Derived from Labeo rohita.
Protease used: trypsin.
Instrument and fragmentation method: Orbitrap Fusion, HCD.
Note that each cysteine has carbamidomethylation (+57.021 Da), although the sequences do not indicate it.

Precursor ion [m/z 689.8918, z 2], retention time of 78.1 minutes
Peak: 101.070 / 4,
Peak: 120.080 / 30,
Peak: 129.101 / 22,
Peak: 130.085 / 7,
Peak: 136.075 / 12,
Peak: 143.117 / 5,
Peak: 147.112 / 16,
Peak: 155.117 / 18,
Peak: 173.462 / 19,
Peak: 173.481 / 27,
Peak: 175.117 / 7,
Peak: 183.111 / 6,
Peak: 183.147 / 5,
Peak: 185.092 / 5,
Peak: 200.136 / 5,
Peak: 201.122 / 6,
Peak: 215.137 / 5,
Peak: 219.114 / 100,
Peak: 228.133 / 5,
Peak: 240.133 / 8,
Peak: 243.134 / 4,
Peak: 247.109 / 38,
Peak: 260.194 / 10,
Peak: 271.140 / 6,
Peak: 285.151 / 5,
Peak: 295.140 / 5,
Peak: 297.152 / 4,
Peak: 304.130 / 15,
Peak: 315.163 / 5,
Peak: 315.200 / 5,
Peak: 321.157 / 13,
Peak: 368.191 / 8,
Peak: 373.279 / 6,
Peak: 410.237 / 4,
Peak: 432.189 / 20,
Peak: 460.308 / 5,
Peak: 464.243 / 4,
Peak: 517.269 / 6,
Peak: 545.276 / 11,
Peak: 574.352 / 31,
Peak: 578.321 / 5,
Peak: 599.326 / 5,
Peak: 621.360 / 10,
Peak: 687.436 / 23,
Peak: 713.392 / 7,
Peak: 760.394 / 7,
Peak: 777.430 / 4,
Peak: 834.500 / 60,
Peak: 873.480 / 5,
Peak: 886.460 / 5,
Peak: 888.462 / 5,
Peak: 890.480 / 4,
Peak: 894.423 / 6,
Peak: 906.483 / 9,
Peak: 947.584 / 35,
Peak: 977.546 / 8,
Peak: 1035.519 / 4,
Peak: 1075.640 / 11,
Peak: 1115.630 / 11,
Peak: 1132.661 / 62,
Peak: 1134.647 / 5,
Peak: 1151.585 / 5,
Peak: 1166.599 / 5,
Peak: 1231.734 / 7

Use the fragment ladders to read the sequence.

The precursor at m/z 689.8918 with charge 2+ has a neutral mass of 1377.769 Da.

The y ions, taken from the C-terminus, build up from water plus a proton (19.018):
y1 147.112: +128.094 = K
y2 260.194: +113.082 = L/I
y3 373.279: +113.085 = L/I
y4 460.308: +87.029 = S
y ion 574.352: +114.044 = a mass that would fit N, or G + G
y ion 687.436: +113.084 = L/I
y ion 834.500: +147.064 = F
y ion 947.584: +113.084 = L/I
y ion 1075.640: +128.056 = Q
y ion 1132.661: +57.021 = G
y ion 1231.734: +99.073 = V
Subtract the last y ion from the whole peptide (MH+): 147.04 = M(+15.99)

b ladder as read from the N-terminus, with a proton (1.007) as the base:
b2 247.109: +246.102 = a mass that would fit M(+15.99) + V
b3 304.130: +57.021 = G
b4 432.189: +128.059 = Q
b5 545.276: +113.087 = L/I

The steps fix M(+15.99)VGQLFL{114.044}SLLK, where a mass stands for residues that they leave open. Mass does not tell L from I, so L stands for either.

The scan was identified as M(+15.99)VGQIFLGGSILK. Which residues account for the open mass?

- GG: calculated 114.043, observed 114.044
Calculated mass 1377.769 Da; observed 1377.769 Da.

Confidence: 99%
Ions assigned: Imm-Q (101.070), Imm-F (120.080), y1-H2O (129.101), y1-NH3 (130.085), y1 (147.112), b2-CH4SO (183.111), int. SI (201.122), a2 (219.114), int. LGG (228.133), b3-CH4SO (240.133), b2 (247.109), y2 (260.194), int. VGQ (285.151), b3 (304.130), int. LGGS (315.163), b4-CH4SO (368.191), y3 (373.279), b4 (432.189), y4 (460.308), b5 (545.276), y6 (574.352), y7 (687.436), y8 (834.500), y9 (947.584), y10 (1075.640), y11-NH3 (1115.630), y11 (1132.661), y12 (1231.734)